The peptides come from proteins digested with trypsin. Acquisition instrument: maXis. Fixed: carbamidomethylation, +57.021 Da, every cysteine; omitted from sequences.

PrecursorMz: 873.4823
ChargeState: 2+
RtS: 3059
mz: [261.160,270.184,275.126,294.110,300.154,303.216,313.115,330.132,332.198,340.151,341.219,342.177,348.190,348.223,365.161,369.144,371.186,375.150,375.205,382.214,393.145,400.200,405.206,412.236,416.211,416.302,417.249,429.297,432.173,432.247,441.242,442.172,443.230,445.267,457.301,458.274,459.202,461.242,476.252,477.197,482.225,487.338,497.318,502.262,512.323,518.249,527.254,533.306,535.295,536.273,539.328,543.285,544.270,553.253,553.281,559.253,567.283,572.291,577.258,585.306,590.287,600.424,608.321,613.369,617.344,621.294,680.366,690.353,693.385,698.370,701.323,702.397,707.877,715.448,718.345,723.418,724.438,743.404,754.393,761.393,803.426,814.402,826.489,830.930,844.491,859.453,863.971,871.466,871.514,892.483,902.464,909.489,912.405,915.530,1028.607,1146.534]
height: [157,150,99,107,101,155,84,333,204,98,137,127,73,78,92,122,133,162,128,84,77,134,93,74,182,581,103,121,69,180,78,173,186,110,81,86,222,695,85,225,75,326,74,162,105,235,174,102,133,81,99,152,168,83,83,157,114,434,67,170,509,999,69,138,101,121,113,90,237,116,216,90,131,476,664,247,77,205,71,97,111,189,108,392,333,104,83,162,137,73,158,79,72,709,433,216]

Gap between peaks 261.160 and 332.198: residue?
The match is alanine (A): gap 71.038, residue mass 71.037.

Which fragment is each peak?
y2 at 303.216, y3 at 416.302, y4 at 487.338, y5 at 600.424, y6 at 715.448, y7 at 844.491, y8 at 915.530, y8++ at 458.274, y9 at 1028.607, y12++ at 707.877, y13++ at 743.404, b2 at 261.160, b3 at 332.198, b4 at 461.242, b5 at 590.287, b6 at 718.345, b8 at 902.464, b10 at 1146.534, y7-H2O at 826.489, b4-H2O at 443.230, b6-NH3 at 701.323, b7-NH3 at 814.402, a6 at 690.353, int AEE at 330.132, int FAEE at 477.197

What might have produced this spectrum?
1. LFAEEQLAEDLALKR 0.99

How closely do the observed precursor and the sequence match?
Since the calculated m/z is 873.4753, the error works out to +8.1 ppm.

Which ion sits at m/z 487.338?
m/z 487.338 corresponds to y4, i.e. the last 4 residues (ALKR), charge 1+.

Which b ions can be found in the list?
b2, b3, b4, b5, b6, b8 and b10.